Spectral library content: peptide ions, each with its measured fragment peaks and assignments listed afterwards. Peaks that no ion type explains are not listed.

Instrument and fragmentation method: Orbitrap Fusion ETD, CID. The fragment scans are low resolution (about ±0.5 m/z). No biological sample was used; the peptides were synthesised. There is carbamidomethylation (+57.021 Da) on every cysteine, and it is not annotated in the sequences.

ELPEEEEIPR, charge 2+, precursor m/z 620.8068
215.09 24 a2
243.12 25 b2
272.09 244 y2
385.14 51 y3
386.06 10 y3 isotope
499.77 999 y8²⁺
514.24 42 y4
515.18 10 y4 isotope
556.28 36 y9²⁺
611.61 338 prec-H2O²⁺
643.26 36 y5
709.25 33 b6-H2O
772.28 24 y6
838.22 82 b7-H2O
839.24 16 b7-H2O isotope
951.37 132 b8-H2O
952.40 23 b8-H2O isotope
969.35 108 b8
970.37 28 b8 isotope
998.41 116 y8
999.38 34 y8 isotope
Confidence: secure

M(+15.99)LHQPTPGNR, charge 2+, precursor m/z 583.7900
233.04 31 a2
261.07 29 b2
312.10 168 b5²⁺ or y6-H2O²⁺
380.07 66 b3-H2O
398.05 147 b3
399.18 28 b3 isotope
443.17 180 y4
444.18 59 y4 isotope
453.78 496 y8²⁺
498.18 47 a4
508.17 38 b4-H2O
526.17 468 b4
527.12 80 b4 isotope
574.43 754 prec-H2O²⁺
641.24 999 y6
642.23 202 y6 isotope
706.33 32 b6-H2O
724.23 115 b6
725.33 31 b6 isotope
751.32 65 y7-H2O
752.34 81 y7-NH3
753.40 36 y7-NH3 isotope
769.34 261 y7
770.28 44 y7 isotope
906.39 90 y8
Confidence: secure